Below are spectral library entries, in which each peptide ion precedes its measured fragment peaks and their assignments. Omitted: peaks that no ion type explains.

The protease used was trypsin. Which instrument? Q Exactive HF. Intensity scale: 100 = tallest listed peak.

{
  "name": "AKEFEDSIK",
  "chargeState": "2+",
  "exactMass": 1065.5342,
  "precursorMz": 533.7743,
  "msms": [[120.08, 8.87, "Imm-F"], [129.10, 100.00, "y1-H2O+"], [130.09, 8.99, "y1-NH3+"], [147.11, 10.28, "y1+"], [183.11, 3.33, "b2-NH3+"], [200.14, 4.26, "b2+"], [260.20, 2.35, "y2+"], [329.18, 2.61, "b3+"], [347.23, 4.37, "y3+"], [462.25, 4.09, "y4+"], [591.30, 1.84, "y5+"], [738.37, 5.06, "y6+"], [849.39, 2.92, "y7-H2O+"], [867.40, 8.19, "y7+"]]
}
Probability: 99%